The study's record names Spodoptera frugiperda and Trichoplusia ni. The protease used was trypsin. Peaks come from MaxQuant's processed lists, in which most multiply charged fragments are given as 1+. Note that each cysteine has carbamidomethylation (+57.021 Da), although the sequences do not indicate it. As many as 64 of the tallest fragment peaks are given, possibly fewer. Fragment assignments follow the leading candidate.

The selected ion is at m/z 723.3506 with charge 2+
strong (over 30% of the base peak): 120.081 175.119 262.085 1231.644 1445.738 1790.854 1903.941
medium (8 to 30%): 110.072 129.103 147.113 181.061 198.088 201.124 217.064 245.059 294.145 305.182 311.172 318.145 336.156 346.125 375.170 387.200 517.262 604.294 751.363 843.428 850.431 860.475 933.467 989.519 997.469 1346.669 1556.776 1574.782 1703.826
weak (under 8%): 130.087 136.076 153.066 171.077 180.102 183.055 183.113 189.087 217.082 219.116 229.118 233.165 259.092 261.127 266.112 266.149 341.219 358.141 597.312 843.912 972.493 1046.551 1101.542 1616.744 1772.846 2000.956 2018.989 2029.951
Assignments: 120.081 [immonium F]; 129.103 [y(1)-H2O]; 130.087 [y(1)-NH3]; 147.113 [y(1)]; 171.077 [b(2)-H2O]; 189.087 [b(2)]; 305.182 [y(3)]; 318.145 [b(3)-H2O]; 336.156 [b(3)]; 517.262 [y(5)]; 604.294 [y(6)]; 751.363 [y(7)]; 850.431 [y(8)]; 933.467 [y(9)-CH4SO]; 997.469 [y(9)]; 1046.551 [y(10)-CH4SO]
Peptide candidates: {"STFLM[+15.9949]VFSPDGTK": "firm"}
Mods: oxidation on M5
Molecular formula: C65H100N14O21S
Matched intensity: 25%
Cleavages seen: 9 of 12
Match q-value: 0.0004
Observed mass: 1444.687 Da
Stretches of unproven order: S1-T2, P9-D10, G11-T12